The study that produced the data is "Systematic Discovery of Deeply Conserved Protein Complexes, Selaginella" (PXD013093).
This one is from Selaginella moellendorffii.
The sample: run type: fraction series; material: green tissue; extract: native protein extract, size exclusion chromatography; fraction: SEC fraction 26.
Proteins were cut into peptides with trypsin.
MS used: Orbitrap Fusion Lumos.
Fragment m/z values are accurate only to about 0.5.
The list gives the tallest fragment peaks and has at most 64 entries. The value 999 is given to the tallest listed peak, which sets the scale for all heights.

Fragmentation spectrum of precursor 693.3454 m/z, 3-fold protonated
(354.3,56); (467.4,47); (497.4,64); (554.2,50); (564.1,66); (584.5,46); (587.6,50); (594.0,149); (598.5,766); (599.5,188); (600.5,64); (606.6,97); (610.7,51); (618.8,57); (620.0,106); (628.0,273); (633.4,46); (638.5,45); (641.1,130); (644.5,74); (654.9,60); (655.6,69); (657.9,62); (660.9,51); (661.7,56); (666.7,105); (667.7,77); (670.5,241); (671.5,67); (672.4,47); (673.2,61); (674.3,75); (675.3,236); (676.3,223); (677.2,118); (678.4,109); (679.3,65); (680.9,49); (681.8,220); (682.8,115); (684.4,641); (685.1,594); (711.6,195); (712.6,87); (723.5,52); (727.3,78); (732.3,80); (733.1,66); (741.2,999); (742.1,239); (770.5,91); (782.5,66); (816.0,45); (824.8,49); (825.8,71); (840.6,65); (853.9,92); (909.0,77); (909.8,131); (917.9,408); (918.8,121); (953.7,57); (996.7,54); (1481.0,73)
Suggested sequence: FNHDKQPEEEILPQKPE
Assignment confidence: 99%
Mods: none; Mass error: +1.3 ppm; Bond coverage: 9 of 16; Organism: Selaginella moellendorffii; Measured neutral mass: 2077.014 Da
Annotated peaks: 741.2 -> b12++; 598.5 -> y5; 684.4 -> b11++; 917.9 -> b15++; 628.0 -> b10++; 675.3 -> b11-H2O++; 711.6 -> y6; 599.5 -> y5 13C; 606.6 -> y10++ or y15+++; 853.9 -> b14++; 770.5 -> b6; 712.6 -> y6 13C; 1481.0 -> b12; 840.6 -> y14++; 654.9 -> y11++; 953.7 -> y8; 996.7 -> b8